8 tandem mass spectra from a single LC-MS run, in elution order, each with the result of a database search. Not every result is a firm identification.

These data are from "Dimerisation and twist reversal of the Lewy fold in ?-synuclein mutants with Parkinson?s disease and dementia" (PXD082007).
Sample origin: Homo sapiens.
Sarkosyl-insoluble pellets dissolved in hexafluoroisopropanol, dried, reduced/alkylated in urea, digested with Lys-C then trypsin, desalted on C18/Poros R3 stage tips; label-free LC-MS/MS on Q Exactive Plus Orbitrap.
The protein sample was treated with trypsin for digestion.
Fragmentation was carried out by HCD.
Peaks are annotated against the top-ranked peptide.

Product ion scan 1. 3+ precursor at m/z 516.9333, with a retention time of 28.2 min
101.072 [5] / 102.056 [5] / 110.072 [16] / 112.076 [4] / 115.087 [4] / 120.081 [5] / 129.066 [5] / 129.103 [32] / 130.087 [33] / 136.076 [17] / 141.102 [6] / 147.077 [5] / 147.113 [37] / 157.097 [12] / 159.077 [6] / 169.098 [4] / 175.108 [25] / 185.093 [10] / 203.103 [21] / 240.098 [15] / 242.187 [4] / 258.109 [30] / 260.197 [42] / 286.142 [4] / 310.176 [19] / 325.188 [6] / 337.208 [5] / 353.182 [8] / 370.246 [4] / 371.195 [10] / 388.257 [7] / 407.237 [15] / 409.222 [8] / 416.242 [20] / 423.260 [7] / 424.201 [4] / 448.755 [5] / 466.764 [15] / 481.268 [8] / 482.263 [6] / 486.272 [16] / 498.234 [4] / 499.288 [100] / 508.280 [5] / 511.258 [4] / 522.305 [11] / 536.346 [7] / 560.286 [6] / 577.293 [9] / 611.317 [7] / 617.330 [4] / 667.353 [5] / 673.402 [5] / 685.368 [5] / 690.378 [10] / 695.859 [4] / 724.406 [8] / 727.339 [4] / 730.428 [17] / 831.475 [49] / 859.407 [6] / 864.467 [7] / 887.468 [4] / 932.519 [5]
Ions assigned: 147.113 is y1, 130.087 is y1-NH3, 129.103 is y1-H2O, 690.378 is y6, 577.293 is y5, 859.407 is b8, 159.077 is b2, 101.072 is imm Q, 511.258 is parent-NH3+++, 695.859 is y12++
Best candidate: GTC[+57.0215]RTPSVLSQQSK
Confidence in the match: 90%
Formula: C62H109N21O23S | Mass error: +3.5 ppm | Intensity explained: 18% | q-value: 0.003 | From protein: Bridge-like lipid transfer protein family member 3B (BLTP3B, A0JNW5) | Observed mass: 1547.778 Da

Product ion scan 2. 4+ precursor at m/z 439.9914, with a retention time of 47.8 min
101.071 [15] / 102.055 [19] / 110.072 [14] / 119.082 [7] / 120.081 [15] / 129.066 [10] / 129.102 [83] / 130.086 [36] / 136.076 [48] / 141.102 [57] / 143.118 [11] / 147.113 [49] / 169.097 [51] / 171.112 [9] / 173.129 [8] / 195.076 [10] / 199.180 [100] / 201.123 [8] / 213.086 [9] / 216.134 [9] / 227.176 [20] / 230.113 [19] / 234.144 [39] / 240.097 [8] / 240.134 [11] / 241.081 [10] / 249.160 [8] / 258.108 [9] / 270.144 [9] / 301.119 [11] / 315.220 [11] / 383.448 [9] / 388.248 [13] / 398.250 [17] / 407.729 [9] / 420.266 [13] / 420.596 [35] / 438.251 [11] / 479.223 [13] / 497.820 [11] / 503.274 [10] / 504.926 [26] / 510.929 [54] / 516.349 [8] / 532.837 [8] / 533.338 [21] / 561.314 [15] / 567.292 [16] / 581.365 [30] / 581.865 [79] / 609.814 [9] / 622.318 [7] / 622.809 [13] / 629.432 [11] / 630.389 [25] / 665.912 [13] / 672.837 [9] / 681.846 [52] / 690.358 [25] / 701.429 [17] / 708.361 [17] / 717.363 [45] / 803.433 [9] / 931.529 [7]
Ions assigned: 199.180 is a2, 129.102 is y1-H2O, 510.929 is y13+++, 681.846 is y11++, 147.113 is y1, 717.363 is y12++, 234.144 is y2, 130.086 is y1-NH3, 227.176 is b2, 102.055 is imm E, 708.361 is y12-H2O++, 567.292 is y9++, 101.071 is imm Q, 622.809 is y10-NH3++, 438.251 is y7++, 270.144 is internal-PAT, 216.134 is y2-H2O, 383.448 is y13++++, 672.837 is y11-H2O++, 622.318 is y10-H2O++
Best candidate: IIPATQEEDRLKESK
Confidence in the match: 99%
Formula: C75H129N21O27 | Mass error: -0.1 ppm | Intensity explained: 44% | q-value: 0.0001 | From protein: MAGUK p55 subfamily member 3 (MPP3, Q13368) | Observed mass: 1755.936 Da
Likely also present: RIQYEIKQIK, charge 3, m/z 440.27; its peaks: 398.250 is b3, 516.349 is y4, 561.314 is b4, 629.432 is y5, 690.358 is b5, 931.529 is b7

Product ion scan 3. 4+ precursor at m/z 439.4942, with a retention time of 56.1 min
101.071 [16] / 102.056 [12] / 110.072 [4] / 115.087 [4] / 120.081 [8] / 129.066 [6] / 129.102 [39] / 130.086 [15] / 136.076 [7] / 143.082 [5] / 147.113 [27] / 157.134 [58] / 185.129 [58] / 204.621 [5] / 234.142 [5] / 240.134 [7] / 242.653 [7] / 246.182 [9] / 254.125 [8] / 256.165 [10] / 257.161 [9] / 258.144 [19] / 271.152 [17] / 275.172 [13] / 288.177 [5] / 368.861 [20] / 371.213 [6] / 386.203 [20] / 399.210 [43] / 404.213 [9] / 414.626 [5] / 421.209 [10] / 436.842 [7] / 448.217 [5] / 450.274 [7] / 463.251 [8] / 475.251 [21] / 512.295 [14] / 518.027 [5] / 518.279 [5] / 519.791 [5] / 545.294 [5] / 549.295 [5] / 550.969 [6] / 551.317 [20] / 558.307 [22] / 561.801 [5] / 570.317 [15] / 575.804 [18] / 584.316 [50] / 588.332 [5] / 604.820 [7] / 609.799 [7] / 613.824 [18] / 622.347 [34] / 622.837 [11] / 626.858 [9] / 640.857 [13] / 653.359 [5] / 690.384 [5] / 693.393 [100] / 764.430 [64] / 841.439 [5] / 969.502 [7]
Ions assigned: 185.129 is internal-LA, 157.134 is internal-LA-CO, 584.316 is b9++, 399.210 is b3, 129.102 is y1-H2O, 147.113 is y1, 558.307 is y9++, 475.251 is y4, 386.203 is y3-H2O, 258.144 is y2-NH3, 613.824 is y10-NH3++, 575.804 is b9-NH3++, 271.152 is b2, 101.071 is imm Q, 130.086 is y1-NH3, 512.295 is b4, 275.172 is y2, 640.857 is b10++, 102.056 is imm E, 257.161 is y2-H2O, 404.213 is y3, 254.125 is b2-NH3, 463.251 is b7++, 371.213 is a3, 519.791 is b8++, 588.332 is y5
Best candidate: NRQLQERLELAEQK
Confidence in the match: 99%
Formula: C73H127N25O25 | Mass error: +2.4 ppm | Intensity explained: 54% | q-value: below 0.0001 | Observed mass: 1753.948 Da

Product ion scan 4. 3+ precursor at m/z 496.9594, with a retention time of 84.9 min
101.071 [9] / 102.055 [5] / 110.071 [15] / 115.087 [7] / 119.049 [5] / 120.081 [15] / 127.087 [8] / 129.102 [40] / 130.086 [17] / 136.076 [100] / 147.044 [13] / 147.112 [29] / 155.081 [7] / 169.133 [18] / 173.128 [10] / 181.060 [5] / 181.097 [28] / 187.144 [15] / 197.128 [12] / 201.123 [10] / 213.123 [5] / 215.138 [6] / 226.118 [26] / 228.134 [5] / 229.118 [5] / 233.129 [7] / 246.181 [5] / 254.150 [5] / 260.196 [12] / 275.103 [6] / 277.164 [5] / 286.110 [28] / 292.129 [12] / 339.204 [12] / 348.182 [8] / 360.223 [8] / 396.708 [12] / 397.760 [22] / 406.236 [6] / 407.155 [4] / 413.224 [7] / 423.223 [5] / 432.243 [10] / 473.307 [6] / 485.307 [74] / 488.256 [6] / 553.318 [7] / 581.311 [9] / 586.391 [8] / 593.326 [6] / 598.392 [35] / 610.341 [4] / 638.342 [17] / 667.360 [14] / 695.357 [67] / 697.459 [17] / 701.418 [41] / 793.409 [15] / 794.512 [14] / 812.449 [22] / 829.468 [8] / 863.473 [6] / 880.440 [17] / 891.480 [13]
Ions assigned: 485.307 is y4, 695.357 is b8, 129.102 is y1-H2O, 598.392 is y5, 147.112 is y1, 226.118 is internal-GPA, 397.760 is y7++, 130.086 is y1-NH3, 697.459 is y6, 638.342 is b7, 667.360 is a8, 794.512 is y7, 891.480 is b10, 396.708 is b9++, 339.204 is internal-LPQ, 260.196 is y2, 581.311 is b6, 101.071 is imm Q, 348.182 is b8++, 413.224 is b4, 553.318 is a6, 254.150 is internal-GPV, 610.341 is a7
Best candidate: AQRGPAGGPVLPQLK
Confidence in the match: 99%
Formula: C66H113N21O18 | Mass error: -0.6 ppm | Intensity explained: 47% | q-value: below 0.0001 | From protein: Ras and Rab interactor 1 (RIN1, Q13671) | Observed mass: 1487.856 Da

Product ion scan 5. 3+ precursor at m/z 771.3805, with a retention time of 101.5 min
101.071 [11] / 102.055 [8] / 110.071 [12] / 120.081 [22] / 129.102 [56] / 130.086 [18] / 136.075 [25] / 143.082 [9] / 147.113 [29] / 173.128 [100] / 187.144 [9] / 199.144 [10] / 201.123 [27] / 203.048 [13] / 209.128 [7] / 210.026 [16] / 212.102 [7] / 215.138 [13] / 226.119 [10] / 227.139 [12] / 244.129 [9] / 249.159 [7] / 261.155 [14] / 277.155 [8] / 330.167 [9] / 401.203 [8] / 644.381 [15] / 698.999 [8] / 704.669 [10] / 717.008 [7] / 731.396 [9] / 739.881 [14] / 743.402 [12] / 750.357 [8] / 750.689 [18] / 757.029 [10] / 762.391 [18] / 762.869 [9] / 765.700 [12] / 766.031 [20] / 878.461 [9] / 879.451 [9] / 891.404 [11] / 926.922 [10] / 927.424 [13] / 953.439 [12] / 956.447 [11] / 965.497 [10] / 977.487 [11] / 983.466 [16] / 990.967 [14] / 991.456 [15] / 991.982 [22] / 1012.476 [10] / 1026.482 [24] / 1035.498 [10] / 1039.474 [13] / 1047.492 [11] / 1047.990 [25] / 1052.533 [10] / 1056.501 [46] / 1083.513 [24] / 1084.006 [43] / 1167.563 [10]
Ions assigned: 173.128 is a2, 129.102 is y1-H2O, 1056.501 is y17++, 1084.006 is b18++ 13C, 147.113 is y1, 201.123 is b2, 1047.990 is y17-NH3++, 136.075 is imm Y, 1026.482 is b17++, 1083.513 is b18++, 991.982 is y16++, 766.031 is parent-NH3+++ 13C, 130.086 is y1-NH3, 983.466 is y16-NH3++, 990.967 is b16++, 261.155 is y2, 765.700 is parent-NH3+++, 101.071 is imm Q, 1047.492 is y17-H2O++, 891.404 is y14-NH3++, 704.669 is y17+++, 244.129 is y2-NH3, 330.167 is b3, 401.203 is b4, 102.055 is imm E
Best candidate: SIEALMEMNRRQTYEQANK
Confidence in the match: 90%
Formula: C95H158N30O33S2 | Mass error: +6.4 ppm | Intensity explained: 58% | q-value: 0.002 | From protein: Disks large homolog 3 (DLG3, Q92796) | Observed mass: 2311.120 Da

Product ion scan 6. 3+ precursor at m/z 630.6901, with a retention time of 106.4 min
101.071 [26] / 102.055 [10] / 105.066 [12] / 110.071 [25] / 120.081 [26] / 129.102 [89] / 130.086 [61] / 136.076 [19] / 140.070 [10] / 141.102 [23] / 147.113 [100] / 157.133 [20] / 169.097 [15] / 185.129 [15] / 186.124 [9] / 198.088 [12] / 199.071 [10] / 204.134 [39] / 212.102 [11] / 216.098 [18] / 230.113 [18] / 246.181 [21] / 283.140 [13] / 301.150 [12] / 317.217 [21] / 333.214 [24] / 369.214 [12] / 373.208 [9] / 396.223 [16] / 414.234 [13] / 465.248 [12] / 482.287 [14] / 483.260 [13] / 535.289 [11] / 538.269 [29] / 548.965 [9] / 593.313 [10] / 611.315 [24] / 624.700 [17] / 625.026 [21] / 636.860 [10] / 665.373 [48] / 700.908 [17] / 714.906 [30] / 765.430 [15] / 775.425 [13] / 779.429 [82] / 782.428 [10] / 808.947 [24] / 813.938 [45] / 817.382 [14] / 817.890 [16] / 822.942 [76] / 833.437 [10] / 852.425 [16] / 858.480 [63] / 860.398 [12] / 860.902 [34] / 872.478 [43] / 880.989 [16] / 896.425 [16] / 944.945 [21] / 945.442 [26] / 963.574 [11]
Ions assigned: 147.113 is y1, 129.102 is y1-H2O, 779.429 is b15++, 822.942 is b16++, 130.086 is y1-NH3, 665.373 is b13++, 813.938 is b16-H2O++, 872.478 is b17++, 714.906 is b14++, 101.071 is imm Q, 120.081 is imm F, 333.214 is y3, 246.181 is y2, 157.133 is internal-AL-CO, 216.098 is internal-SQ, 185.129 is internal-AL, 198.088 is internal-SQ-H2O, 465.248 is y9-NH3++, 833.437 is y8, 102.055 is imm E, 782.428 is y15++, 636.860 is b12++
Best candidate: LGRTAAFRALSQGVESVK
Confidence in the match: 90%
Formula: C82H140N26O25 | Mass error: +0.1 ppm | Intensity explained: 51% | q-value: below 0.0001 | From protein: Mitochondrial import inner membrane translocase subunit TIM44 (TIMM44, O43615) | Observed mass: 1889.048 Da

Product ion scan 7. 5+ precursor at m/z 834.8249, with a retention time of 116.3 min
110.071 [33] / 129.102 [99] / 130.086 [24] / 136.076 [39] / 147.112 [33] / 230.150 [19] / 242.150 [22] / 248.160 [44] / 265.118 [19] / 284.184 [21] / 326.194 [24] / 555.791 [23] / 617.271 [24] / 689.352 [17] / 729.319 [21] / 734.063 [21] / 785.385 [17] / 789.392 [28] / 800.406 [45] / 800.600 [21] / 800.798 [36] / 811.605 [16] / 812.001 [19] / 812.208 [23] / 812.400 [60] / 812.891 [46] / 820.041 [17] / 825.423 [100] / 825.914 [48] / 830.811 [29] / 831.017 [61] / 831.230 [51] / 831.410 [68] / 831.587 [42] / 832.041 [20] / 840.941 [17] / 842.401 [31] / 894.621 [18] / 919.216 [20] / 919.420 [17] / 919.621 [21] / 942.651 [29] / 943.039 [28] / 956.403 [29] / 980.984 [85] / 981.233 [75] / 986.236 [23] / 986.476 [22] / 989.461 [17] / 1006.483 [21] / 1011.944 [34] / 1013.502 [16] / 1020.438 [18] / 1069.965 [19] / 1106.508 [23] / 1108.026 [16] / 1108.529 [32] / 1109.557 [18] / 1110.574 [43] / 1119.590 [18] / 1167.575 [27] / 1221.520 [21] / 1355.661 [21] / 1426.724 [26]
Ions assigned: 129.102 is y1-H2O, 831.410 is parent-NH3^5, 831.230 is parent-H2O^5, 136.076 is imm Y, 1011.944 is y18-NH3++, 110.071 is imm H, 147.112 is y1, 842.401 is y7, 956.403 is y17++, 130.086 is y1-NH3, 1106.508 is y9, 729.319 is y6, 1221.520 is y10, 1069.965 is y19++, 230.150 is b2, 1020.438 is y18++
Best candidate: KTPPPVPPRTTSKPFISVTVQSSTESAQDTYLDSQDHK
Confidence in the match: 60%
Observed mass: 4169.088 Da

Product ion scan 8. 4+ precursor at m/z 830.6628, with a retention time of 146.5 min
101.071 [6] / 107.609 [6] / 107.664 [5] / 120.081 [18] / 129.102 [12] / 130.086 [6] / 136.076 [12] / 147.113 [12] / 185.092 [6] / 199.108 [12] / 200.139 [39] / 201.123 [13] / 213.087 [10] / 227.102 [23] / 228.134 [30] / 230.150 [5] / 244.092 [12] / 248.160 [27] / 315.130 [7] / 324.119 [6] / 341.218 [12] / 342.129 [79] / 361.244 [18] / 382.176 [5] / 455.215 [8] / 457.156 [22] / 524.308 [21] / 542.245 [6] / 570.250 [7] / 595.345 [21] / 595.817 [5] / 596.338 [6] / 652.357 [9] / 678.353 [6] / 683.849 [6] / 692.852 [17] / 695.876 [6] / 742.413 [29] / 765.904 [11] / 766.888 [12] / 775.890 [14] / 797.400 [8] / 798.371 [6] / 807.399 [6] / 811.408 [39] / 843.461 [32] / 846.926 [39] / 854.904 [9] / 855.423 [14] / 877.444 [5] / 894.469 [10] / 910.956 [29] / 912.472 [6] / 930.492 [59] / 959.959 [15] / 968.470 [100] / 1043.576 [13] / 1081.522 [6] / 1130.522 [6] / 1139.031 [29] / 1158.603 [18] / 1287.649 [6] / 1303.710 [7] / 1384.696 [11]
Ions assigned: 968.470 is b17++, 342.129 is internal-DPE, 930.492 is y8, 811.408 is b14++, 200.139 is a2, 846.926 is b15++, 843.461 is y7, 228.134 is b2, 910.956 is b16++, 1139.031 is b20++, 742.413 is y6, 248.160 is y2, 227.102 is internal-PE, 457.156 is internal-DPED, 595.345 is y5, 524.308 is y4, 120.081 is imm F, 361.244 is y3, 1158.603 is y10, 692.852 is y12++, 959.959 is b17-NH3++, 775.890 is b13++, 1043.576 is y9, 201.123 is internal-IS, 341.218 is b3, 766.888 is b13-H2O++, 136.076 is imm Y, 244.092 is internal-QD, 129.102 is y1-H2O, 147.113 is y1, 199.108 is internal-PE-CO, 1384.696 is y12, 213.087 is internal-DP, 652.357 is b11++, 455.215 is internal-PEDL, 1303.710 is b11, 315.130 is internal-AQD, 324.119 is internal-DPE-H2O, 683.849 is y12-H2O++, 1130.522 is b20-NH3++, 1081.522 is b19++, 101.071 is imm Q, 807.399 is b7, 678.353 is b6, 185.092 is internal-DP-CO, 130.086 is y1-NH3, 542.245 is internal-PEDLS, 695.876 is b12++, 1287.649 is y11, 382.176 is internal-FAY, 595.817 is b10++, 230.150 is y2-H2O
Best candidate: NIIAEHEIRNISC[+57.0215]AAQDPEDLSTFAYITK
Confidence in the match: 99%
Formula: C144H227N39O49S | Mass error: +0.9 ppm | Intensity explained: 91% | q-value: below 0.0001 | From protein: Ankyrin repeat and sterile alpha motif domain-containing protein 1B (ANKS1B, Q7Z6G8) | Observed mass: 3318.622 Da